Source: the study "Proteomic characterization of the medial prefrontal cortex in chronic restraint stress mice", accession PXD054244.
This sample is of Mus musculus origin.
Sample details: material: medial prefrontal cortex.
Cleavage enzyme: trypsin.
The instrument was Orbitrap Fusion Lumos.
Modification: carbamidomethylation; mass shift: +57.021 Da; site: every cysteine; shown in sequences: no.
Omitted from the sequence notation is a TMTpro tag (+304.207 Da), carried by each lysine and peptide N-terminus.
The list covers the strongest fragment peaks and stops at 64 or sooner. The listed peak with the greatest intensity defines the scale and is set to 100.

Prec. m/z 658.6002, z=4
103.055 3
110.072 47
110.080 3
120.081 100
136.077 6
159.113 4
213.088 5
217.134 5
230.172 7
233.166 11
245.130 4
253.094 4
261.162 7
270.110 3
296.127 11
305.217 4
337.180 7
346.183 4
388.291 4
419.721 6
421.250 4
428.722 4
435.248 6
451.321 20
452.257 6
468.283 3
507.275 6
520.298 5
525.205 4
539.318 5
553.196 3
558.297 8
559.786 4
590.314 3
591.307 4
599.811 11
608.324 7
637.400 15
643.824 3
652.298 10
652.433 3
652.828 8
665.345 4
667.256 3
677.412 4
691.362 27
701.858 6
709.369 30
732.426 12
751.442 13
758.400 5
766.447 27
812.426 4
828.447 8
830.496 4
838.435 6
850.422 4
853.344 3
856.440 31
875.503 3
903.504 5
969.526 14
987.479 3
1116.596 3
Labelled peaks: y1 +K = 451.321, y2 +W = 637.400, y3 +N = 751.442, y6++ +DDH = 559.786, y9++ +VGQ = 701.858, y10++ +L = 758.400, b2 +SD = 507.275, b3 +T = 608.324, b4 +T = 709.369, b5 +F = 856.440, b6 +L = 969.526, b7 +F = 1116.596, b3-H2O = 590.314, b4-H2O = 691.362, b5-H2O = 838.435, a5 = 828.447, internal FL-CO = 233.166, internal DH = 253.094, internal FL = 261.162, H immonium = 110.072, F immonium = 120.081, intact tag = 305.217
ID: SDTTFLFLVGQDDHNWK
Confidence: confident
Other contenders: none in contention
PTMs: only the fixed ones | Error: +3.5 ppm | Intensity explained: 61% | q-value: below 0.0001 | Neutral mass: 2630.372 Da